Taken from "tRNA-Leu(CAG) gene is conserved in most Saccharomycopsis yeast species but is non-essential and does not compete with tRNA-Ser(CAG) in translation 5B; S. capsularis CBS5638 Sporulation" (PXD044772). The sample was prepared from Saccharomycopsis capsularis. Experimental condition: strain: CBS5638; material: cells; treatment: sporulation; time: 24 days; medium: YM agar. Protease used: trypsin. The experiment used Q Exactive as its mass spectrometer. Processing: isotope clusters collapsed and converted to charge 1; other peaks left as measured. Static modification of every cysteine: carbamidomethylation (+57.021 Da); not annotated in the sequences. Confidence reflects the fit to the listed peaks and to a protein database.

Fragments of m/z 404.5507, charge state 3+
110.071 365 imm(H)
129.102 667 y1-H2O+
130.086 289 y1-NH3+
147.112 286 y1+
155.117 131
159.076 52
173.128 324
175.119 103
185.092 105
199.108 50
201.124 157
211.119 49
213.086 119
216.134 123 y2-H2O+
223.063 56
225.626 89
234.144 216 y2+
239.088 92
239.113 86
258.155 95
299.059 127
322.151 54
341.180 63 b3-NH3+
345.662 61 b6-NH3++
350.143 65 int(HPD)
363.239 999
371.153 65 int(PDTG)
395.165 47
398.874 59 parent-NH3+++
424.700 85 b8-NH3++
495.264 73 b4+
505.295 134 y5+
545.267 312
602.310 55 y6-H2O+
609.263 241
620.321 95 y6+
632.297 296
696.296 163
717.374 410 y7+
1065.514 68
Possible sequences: {"KQTHPDTGISK": 0.99}
Chemical formula: C51H86N16O18
Calculated mass: 1210.6306 Da
Mass error: -0.3 ppm
Specificity: one end was not made by the enzyme
Order not shown by the fragments: K1-H4, T7-I9